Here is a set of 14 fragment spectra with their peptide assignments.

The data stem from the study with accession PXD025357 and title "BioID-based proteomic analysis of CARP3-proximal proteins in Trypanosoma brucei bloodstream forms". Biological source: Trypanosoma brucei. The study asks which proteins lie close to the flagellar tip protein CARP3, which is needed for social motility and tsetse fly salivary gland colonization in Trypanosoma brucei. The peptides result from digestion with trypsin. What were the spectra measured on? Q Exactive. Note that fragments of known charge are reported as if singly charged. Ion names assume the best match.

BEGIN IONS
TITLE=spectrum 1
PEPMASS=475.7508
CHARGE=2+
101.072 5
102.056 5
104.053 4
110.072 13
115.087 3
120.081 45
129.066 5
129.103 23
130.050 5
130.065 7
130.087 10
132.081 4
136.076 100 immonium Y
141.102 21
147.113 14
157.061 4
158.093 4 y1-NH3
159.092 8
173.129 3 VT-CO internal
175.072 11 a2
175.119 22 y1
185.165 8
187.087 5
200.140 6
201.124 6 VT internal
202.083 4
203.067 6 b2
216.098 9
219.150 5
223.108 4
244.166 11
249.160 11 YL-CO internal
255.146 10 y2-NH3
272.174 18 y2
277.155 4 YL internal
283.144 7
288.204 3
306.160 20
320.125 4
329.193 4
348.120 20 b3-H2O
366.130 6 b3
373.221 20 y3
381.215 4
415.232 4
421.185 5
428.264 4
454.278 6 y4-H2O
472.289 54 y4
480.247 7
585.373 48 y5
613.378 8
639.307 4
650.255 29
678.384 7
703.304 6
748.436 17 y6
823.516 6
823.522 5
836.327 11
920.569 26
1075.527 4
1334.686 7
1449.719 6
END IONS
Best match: DSYLVTPR - 99%
Modifications: none; Calculated mass: 949.4869 Da; Bond coverage: 6 of 7; Residues whose order the peaks leave open: D1-S2

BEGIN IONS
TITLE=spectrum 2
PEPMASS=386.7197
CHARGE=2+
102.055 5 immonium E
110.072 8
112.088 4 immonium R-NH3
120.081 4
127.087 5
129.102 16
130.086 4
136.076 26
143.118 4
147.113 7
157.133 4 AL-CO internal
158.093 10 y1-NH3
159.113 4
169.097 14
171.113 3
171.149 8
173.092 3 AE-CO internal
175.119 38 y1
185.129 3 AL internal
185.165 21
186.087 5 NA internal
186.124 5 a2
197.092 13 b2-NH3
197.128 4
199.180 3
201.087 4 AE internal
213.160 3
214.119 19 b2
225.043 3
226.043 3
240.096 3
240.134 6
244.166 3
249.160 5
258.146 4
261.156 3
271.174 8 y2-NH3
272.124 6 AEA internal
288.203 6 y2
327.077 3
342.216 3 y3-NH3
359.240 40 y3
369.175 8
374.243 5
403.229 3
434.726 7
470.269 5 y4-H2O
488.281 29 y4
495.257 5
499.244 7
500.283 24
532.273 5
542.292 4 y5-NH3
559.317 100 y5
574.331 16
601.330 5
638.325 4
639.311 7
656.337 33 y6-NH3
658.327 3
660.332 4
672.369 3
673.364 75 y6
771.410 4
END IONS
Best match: VNAEALR - 99%
Modifications: none; Calculated mass: 771.4239 Da; Bond coverage: 6 of 6; Residues whose order the peaks leave open: none

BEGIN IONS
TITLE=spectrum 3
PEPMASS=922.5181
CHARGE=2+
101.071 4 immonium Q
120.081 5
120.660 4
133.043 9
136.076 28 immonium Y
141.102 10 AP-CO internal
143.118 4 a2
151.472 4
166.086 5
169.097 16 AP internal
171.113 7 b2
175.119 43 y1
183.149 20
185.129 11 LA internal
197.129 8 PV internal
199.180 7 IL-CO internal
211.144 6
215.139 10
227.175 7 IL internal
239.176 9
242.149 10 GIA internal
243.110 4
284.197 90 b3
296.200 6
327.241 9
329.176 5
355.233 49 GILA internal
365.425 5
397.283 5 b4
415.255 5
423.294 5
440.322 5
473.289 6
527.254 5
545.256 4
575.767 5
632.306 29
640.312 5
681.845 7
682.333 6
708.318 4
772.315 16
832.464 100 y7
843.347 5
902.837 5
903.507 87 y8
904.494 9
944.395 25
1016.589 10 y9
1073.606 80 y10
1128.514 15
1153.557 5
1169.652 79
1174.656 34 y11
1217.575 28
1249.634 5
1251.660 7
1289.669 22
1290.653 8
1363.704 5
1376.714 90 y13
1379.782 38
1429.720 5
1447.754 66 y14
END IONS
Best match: IGILASDTGIAPVYQVAR - 99%
Modifications: none; Calculated mass: 1843.0203 Da; Bond coverage: 10 of 17; Residues whose order the peaks leave open: I1-G2, S6-D7, P12-A17

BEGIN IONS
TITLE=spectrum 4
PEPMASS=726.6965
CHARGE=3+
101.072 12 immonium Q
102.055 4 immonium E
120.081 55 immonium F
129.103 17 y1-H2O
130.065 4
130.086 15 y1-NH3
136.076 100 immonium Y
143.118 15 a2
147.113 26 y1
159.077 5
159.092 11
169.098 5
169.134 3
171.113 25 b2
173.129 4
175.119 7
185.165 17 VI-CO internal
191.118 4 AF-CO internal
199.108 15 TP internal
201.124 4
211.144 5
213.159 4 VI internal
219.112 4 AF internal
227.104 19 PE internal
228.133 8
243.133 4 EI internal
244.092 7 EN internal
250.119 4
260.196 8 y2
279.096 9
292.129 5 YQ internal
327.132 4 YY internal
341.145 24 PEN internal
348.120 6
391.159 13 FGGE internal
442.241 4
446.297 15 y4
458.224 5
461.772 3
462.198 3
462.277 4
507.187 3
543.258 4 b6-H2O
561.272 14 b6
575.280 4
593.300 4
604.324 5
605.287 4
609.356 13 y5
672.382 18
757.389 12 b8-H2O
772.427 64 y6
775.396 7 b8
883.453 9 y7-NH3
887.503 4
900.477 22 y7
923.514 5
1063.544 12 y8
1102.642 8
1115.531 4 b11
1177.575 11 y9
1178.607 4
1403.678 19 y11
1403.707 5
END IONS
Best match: VAFGGEITPENYQYYSVIK - 99%
Modifications: none; Calculated mass: 2177.0681 Da; Bond coverage: 11 of 18; Residues whose order the peaks leave open: V1-A2, F3-E6, I7-T8, P9-E10, S16-V17

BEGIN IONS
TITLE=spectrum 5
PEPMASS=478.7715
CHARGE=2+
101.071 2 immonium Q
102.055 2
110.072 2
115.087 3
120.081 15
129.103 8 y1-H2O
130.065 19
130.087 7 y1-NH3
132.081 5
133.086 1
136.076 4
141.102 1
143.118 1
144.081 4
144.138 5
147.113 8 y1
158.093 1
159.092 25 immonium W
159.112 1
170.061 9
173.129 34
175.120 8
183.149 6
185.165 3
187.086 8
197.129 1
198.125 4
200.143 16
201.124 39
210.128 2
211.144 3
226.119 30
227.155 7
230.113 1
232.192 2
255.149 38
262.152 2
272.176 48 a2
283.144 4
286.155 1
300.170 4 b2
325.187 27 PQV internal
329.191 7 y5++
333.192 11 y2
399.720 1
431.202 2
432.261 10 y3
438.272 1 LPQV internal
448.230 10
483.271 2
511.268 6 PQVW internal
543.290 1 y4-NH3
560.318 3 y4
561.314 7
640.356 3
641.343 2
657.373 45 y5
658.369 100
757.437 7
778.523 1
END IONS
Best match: WLPQVWK - 98%
Modifications: none; Calculated mass: 955.5280 Da; Bond coverage: 5 of 6; Residues whose order the peaks leave open: W1-L2

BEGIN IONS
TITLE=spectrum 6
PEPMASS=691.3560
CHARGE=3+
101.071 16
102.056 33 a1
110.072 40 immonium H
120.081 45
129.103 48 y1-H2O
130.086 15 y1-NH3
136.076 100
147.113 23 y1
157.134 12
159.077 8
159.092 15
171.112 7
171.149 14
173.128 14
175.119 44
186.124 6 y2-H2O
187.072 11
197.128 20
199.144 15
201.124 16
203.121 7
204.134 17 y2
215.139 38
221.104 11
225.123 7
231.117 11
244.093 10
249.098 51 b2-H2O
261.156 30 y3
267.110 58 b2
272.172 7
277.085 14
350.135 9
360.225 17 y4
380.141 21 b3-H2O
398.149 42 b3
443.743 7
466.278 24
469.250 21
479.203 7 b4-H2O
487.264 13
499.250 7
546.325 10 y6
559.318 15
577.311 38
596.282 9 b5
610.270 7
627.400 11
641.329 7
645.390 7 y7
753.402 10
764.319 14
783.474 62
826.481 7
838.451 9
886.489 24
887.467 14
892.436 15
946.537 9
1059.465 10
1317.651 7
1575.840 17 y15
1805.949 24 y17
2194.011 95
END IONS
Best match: EHMVVVDKDNLM(+15.99)VSVVGGK - 99%
Modifications: oxidation on M12; Calculated mass: 2071.0442 Da; Bond coverage: 10 of 18; Residues whose order the peaks leave open: E1-H2, V6-M12, S14-V15

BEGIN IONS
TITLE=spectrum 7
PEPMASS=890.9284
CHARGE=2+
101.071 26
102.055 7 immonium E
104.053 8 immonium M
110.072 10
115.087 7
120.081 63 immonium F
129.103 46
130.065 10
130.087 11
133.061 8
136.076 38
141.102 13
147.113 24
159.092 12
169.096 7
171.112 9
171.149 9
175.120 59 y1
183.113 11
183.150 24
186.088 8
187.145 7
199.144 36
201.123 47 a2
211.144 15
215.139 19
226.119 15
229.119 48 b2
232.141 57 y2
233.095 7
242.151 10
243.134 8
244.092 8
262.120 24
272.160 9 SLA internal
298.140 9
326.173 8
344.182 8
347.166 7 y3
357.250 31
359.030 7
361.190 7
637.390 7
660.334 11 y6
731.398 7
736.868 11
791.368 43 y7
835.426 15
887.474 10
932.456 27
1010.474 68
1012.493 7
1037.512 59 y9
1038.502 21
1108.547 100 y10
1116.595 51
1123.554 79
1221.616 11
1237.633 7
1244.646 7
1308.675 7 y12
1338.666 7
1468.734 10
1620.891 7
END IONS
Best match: VEEDSLAFVMEAIDGR - 99%
Modifications: none; Calculated mass: 1779.8349 Da; Bond coverage: 9 of 15; Residues whose order the peaks leave open: V1-E2, E3-D4, S5-L6, F8-V9, E11-I13

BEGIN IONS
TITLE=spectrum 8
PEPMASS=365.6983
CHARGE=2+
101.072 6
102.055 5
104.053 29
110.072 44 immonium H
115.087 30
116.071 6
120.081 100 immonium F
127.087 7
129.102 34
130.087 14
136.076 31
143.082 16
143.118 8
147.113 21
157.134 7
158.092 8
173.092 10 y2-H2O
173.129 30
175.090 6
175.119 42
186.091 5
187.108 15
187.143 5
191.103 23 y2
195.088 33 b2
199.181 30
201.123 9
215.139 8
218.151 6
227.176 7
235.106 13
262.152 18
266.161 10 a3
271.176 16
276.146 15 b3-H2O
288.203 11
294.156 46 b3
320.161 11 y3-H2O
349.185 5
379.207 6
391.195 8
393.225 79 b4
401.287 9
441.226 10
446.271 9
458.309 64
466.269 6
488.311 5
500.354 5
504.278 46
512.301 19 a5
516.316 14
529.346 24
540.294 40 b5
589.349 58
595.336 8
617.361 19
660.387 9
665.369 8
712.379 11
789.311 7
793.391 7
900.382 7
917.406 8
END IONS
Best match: HGVVFTA - 90%
Modifications: none; Calculated mass: 729.3810 Da; Bond coverage: 4 of 6; Residues whose order the peaks leave open: H1-G2, T6-A7

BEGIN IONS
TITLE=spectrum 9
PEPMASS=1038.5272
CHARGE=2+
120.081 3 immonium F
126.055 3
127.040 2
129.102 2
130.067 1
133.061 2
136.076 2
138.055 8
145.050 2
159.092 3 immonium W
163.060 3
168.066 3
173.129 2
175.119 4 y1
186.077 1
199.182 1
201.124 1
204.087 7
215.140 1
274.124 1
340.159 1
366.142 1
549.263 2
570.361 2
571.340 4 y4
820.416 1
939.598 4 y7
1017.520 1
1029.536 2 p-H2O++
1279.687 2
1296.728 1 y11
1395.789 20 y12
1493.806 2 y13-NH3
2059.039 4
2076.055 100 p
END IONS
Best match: FTMWDVGGQDVLRPLWR - 90%
Modifications: none; Calculated mass: 2075.0411 Da; Bond coverage: 5 of 16; Residues whose order the peaks leave open: F1-D5, G7-D10, V11-R13, P14-W16

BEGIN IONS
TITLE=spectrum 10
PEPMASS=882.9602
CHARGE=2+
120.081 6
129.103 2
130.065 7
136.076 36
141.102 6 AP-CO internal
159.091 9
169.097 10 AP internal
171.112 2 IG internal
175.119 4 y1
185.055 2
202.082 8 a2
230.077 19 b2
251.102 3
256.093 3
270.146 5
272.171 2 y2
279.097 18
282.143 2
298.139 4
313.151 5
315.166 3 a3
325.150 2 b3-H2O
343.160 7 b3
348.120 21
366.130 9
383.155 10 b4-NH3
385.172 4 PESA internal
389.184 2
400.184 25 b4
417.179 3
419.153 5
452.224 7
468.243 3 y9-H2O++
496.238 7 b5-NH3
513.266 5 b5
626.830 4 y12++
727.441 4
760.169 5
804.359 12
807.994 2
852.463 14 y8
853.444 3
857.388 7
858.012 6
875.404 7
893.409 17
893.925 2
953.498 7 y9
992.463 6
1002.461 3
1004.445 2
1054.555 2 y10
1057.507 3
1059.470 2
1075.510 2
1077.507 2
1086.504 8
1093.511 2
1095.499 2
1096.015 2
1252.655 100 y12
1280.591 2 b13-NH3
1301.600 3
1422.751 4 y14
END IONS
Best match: DNIGLPTTTPESAPVPR - 99%
Modifications: none; Calculated mass: 1763.9054 Da; Bond coverage: 9 of 16; Residues whose order the peaks leave open: D1-N2, P6-T7, P10-V15

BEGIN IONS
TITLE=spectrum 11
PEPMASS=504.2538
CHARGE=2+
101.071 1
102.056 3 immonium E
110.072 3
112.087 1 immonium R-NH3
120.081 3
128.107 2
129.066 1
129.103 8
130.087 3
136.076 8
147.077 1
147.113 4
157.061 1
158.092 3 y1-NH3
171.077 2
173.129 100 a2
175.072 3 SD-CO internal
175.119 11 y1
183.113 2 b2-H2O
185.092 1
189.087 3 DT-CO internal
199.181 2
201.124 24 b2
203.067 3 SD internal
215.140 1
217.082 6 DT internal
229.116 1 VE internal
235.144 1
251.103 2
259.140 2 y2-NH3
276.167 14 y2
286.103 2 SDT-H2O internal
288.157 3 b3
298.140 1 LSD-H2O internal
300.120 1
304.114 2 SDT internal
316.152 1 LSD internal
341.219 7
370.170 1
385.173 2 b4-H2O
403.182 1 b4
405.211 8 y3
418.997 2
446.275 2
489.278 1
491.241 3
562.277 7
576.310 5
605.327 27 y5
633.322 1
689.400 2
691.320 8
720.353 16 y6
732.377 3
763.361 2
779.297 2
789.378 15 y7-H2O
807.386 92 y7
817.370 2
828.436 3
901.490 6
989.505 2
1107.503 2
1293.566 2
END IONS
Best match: SLSDTVETR - 99%
Modifications: none; Calculated mass: 1006.4931 Da; Bond coverage: 6 of 8; Residues whose order the peaks leave open: S1-L2, T5-V6

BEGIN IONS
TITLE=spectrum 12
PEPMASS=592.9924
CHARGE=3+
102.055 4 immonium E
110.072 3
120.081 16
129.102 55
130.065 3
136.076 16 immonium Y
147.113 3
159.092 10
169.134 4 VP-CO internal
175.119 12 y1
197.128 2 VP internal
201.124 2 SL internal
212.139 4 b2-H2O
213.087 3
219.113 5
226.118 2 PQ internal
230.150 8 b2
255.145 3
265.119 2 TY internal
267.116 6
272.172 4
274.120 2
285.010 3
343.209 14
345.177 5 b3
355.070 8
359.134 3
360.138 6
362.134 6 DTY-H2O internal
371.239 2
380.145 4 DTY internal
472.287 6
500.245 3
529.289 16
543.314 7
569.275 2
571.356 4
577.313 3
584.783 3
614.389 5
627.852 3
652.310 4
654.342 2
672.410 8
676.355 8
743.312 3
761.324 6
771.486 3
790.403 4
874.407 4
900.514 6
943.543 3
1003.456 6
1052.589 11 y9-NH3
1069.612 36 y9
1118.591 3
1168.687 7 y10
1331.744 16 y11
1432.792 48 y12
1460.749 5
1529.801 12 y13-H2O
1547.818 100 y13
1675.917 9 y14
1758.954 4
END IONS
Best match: TKDTYVPQALESLRR - 99%
Modifications: none; Calculated mass: 1775.9530 Da; Bond coverage: 7 of 14; Residues whose order the peaks leave open: P7-R14

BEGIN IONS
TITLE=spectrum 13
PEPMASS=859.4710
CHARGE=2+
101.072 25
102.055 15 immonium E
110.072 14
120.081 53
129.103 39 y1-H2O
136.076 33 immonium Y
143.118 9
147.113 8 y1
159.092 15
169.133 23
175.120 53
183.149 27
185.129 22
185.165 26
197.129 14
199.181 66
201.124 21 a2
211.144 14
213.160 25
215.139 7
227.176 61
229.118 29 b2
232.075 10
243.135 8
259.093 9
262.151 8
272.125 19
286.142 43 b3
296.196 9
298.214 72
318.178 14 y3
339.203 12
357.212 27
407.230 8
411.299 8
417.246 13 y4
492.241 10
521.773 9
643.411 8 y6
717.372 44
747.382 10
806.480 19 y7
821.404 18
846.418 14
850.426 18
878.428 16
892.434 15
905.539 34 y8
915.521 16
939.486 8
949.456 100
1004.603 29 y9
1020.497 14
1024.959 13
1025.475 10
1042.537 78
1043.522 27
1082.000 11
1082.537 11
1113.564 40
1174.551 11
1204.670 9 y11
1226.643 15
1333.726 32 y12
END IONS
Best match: LDGVEEAVVYLLVGNK - 99%
Modifications: none; Calculated mass: 1716.9298 Da; Bond coverage: 11 of 15; Residues whose order the peaks leave open: L1-D2, E6-A7, G14-N15

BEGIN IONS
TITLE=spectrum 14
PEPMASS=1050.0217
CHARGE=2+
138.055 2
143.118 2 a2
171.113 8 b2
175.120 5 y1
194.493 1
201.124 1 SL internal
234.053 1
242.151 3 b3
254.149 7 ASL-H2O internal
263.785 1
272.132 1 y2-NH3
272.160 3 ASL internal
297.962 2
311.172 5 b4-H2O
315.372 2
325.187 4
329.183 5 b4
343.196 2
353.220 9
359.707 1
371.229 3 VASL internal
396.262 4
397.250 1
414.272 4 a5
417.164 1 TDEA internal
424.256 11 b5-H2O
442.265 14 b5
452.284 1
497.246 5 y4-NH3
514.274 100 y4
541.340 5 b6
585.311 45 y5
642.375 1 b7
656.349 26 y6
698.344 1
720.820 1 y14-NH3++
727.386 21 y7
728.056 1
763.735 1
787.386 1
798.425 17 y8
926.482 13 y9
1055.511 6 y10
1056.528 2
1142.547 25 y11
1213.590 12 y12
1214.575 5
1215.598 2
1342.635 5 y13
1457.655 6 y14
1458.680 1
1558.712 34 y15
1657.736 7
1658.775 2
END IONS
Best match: AVASLVTDEASEQAAAAPQNR - 99%
Modifications: none; Calculated mass: 2098.0291 Da; Bond coverage: 17 of 20; Residues whose order the peaks leave open: A1-V2, P18-N20